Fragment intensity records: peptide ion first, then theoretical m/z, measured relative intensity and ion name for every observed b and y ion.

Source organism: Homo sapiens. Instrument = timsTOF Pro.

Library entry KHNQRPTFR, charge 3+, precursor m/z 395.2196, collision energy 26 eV
1. mz = 260.648 rel = 186 ann = y_4^2
2. mz = 266.161 rel = 180 ann = b_2
3. mz = 322.187 rel = 120 ann = y_2
4. mz = 332.686 rel = 101 ann = b_5^2
5. mz = 338.698 rel = 151 ann = y_5^2
6. mz = 380.204 rel = 116 ann = b_3
7. mz = 402.727 rel = 234 ann = y_6^2
8. mz = 423.235 rel = 116 ann = y_3
9. mz = 459.749 rel = 1000 ann = y_7^2
10. mz = 505.270 rel = 76 ann = b_8^2
11. mz = 508.263 rel = 134 ann = b_4
12. mz = 520.288 rel = 326 ann = y_4
13. mz = 528.278 rel = 640 ann = y_8^2
14. mz = 761.417 rel = 43 ann = b_6

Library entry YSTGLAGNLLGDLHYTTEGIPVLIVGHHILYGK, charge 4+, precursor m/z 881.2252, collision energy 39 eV
1. mz = 251.103 rel = 1000 ann = b_2
2. mz = 352.150 rel = 198 ann = b_3
3. mz = 367.198 rel = 119 ann = y_3
4. mz = 409.172 rel = 238 ann = b_4
5. mz = 434.245 rel = 208 ann = y_7^2
6. mz = 480.282 rel = 238 ann = y_4
7. mz = 512.290 rel = 307 ann = y_9^2
8. mz = 522.256 rel = 238 ann = b_5
9. mz = 568.832 rel = 436 ann = y_10^2
10. mz = 593.293 rel = 376 ann = b_6
11. mz = 593.366 rel = 426 ann = y_5
12. mz = 625.374 rel = 317 ann = y_11^2
13. mz = 650.314 rel = 257 ann = b_7
14. mz = 674.909 rel = 267 ann = y_12^2
15. mz = 706.862 rel = 346 ann = b_14^2
16. mz = 723.435 rel = 664 ann = y_13^2
17. mz = 730.425 rel = 653 ann = y_6
18. mz = 764.357 rel = 436 ann = b_8
19. mz = 867.484 rel = 346 ann = y_7
20. mz = 873.009 rel = 218 ann = y_16^2
21. mz = 924.505 rel = 218 ann = y_8
22. mz = 1023.573 rel = 228 ann = y_9
23. mz = 1055.588 rel = 109 ann = y_19^2
24. mz = 1136.657 rel = 505 ann = y_10
25. mz = 1266.684 rel = 228 ann = y_23^2
26. mz = 1323.226 rel = 248 ann = y_24^2
27. mz = 1445.863 rel = 248 ann = y_13

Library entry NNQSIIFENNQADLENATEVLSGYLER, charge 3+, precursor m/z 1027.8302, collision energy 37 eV
1. mz = 417.246 rel = 609 ann = y_3
2. mz = 557.268 rel = 687 ann = b_5
3. mz = 580.309 rel = 500 ann = y_4
4. mz = 637.330 rel = 750 ann = y_5
5. mz = 670.352 rel = 656 ann = b_6
6. mz = 724.362 rel = 859 ann = y_6
7. mz = 837.446 rel = 375 ann = y_7
8. mz = 890.442 rel = 453 ann = y_16^2
9. mz = 936.515 rel = 687 ann = y_8
10. mz = 946.463 rel = 359 ann = b_8
11. mz = 1060.506 rel = 1000 ann = b_9
12. mz = 1065.557 rel = 172 ann = y_9
13. mz = 1068.514 rel = 687 ann = y_19^2
14. mz = 1166.605 rel = 156 ann = y_10
15. mz = 1174.549 rel = 156 ann = b_10

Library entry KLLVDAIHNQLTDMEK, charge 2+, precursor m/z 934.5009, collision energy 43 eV
1. mz = 454.339 rel = 383 ann = b_4
2. mz = 522.223 rel = 350 ann = y_4
3. mz = 623.271 rel = 1000 ann = y_5
4. mz = 640.403 rel = 417 ann = b_6
5. mz = 890.546 rel = 417 ann = b_8
6. mz = 1004.589 rel = 183 ann = b_9
7. mz = 1115.515 rel = 700 ann = y_9
8. mz = 1245.731 rel = 733 ann = b_11

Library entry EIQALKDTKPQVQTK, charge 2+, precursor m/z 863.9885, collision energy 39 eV
1. mz = 248.160 rel = 192 ann = y_2
2. mz = 371.193 rel = 1000 ann = b_3
3. mz = 376.219 rel = 475 ann = y_3
4. mz = 442.230 rel = 508 ann = b_4
5. mz = 475.287 rel = 83 ann = y_4
6. mz = 555.314 rel = 508 ann = b_5
7. mz = 603.346 rel = 342 ann = y_5
8. mz = 683.409 rel = 250 ann = b_6
9. mz = 700.399 rel = 608 ann = y_6
10. mz = 798.436 rel = 650 ann = b_7
11. mz = 828.494 rel = 367 ann = y_7
12. mz = 899.483 rel = 83 ann = b_8
13. mz = 929.541 rel = 692 ann = y_8
14. mz = 1027.578 rel = 183 ann = b_9
15. mz = 1044.568 rel = 325 ann = y_9
16. mz = 1172.663 rel = 208 ann = y_10
17. mz = 1285.747 rel = 350 ann = y_11
18. mz = 1351.758 rel = 217 ann = b_12
19. mz = 1356.785 rel = 92 ann = y_12

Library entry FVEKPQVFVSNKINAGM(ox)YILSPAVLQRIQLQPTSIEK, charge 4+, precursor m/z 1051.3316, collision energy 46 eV
1. mz = 389.239 rel = 938 ann = y_3
2. mz = 729.393 rel = 877 ann = b_6
3. mz = 777.454 rel = 600 ann = y_13^2
4. mz = 826.988 rel = 938 ann = y_14^2
5. mz = 828.461 rel = 969 ann = b_7
6. mz = 851.470 rel = 200 ann = b_15^2
7. mz = 862.507 rel = 846 ann = y_15^2
8. mz = 915.515 rel = 569 ann = y_8
9. mz = 975.530 rel = 1000 ann = b_8
10. mz = 1156.657 rel = 877 ann = y_10
11. mz = 1161.630 rel = 523 ann = b_10
12. mz = 1325.209 rel = 861 ann = b_24^2

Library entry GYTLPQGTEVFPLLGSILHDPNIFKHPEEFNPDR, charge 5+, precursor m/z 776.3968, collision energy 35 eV
1. mz = 221.092 rel = 1000 ann = b_2
2. mz = 322.140 rel = 990 ann = b_3
3. mz = 387.199 rel = 245 ann = y_3
4. mz = 435.224 rel = 388 ann = b_4
5. mz = 501.242 rel = 102 ann = y_4
6. mz = 502.228 rel = 418 ann = y_8^2
7. mz = 532.277 rel = 224 ann = b_5
8. mz = 570.757 rel = 837 ann = y_9^2
9. mz = 648.310 rel = 377 ann = y_5
10. mz = 660.335 rel = 571 ann = b_6
11. mz = 708.339 rel = 296 ann = y_11^2
12. mz = 777.353 rel = 377 ann = y_6
13. mz = 818.404 rel = 102 ann = b_8
14. mz = 870.429 rel = 898 ann = y_14^2
15. mz = 906.395 rel = 551 ann = y_7
16. mz = 927.942 rel = 235 ann = y_15^2
17. mz = 947.447 rel = 102 ann = b_9
18. mz = 996.472 rel = 326 ann = y_16^2
19. mz = 1003.448 rel = 428 ann = y_8
20. mz = 1046.515 rel = 265 ann = b_10
21. mz = 1053.014 rel = 296 ann = y_17^2
22. mz = 1140.507 rel = 235 ann = y_9
23. mz = 1153.072 rel = 612 ann = y_19^2
24. mz = 1181.582 rel = 377 ann = y_20^2
25. mz = 1193.584 rel = 214 ann = b_11
26. mz = 1238.124 rel = 357 ann = y_21^2

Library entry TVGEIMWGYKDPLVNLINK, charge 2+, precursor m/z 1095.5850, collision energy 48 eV
1. mz = 387.187 rel = 1000 ann = b_4
2. mz = 500.271 rel = 658 ann = b_5
3. mz = 601.367 rel = 869 ann = y_5
4. mz = 631.312 rel = 290 ann = b_6
5. mz = 700.435 rel = 974 ann = y_6
6. mz = 910.572 rel = 526 ann = y_8
7. mz = 1280.598 rel = 263 ann = b_11
8. mz = 1316.757 rel = 526 ann = y_11
9. mz = 1373.779 rel = 263 ann = y_12

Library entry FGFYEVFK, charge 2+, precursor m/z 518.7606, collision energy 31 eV
1. mz = 205.097 rel = 379 ann = b_2
2. mz = 294.181 rel = 644 ann = y_2
3. mz = 352.166 rel = 782 ann = b_3
4. mz = 393.250 rel = 839 ann = y_3
5. mz = 522.292 rel = 874 ann = y_4
6. mz = 644.271 rel = 253 ann = b_5
7. mz = 685.356 rel = 1000 ann = y_5
8. mz = 743.340 rel = 115 ann = b_6
9. mz = 832.424 rel = 839 ann = y_6
10. mz = 889.445 rel = 563 ann = y_7

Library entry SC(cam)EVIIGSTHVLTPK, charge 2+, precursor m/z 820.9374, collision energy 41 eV
1. mz = 244.166 rel = 313 ann = y_2
2. mz = 248.070 rel = 200 ann = b_2
3. mz = 345.213 rel = 535 ann = y_3
4. mz = 377.113 rel = 1000 ann = b_3
5. mz = 458.297 rel = 124 ann = y_4
6. mz = 476.181 rel = 816 ann = b_4
7. mz = 557.366 rel = 151 ann = y_5
8. mz = 589.265 rel = 514 ann = b_5
9. mz = 694.425 rel = 481 ann = y_6
10. mz = 702.349 rel = 395 ann = b_6
11. mz = 759.371 rel = 205 ann = b_7
12. mz = 795.472 rel = 313 ann = y_7
13. mz = 846.403 rel = 195 ann = b_8
14. mz = 882.504 rel = 346 ann = y_8
15. mz = 939.526 rel = 406 ann = y_9
16. mz = 1052.610 rel = 265 ann = y_10
17. mz = 1165.694 rel = 157 ann = y_11
18. mz = 1296.662 rel = 216 ann = b_12
19. mz = 1397.709 rel = 119 ann = b_13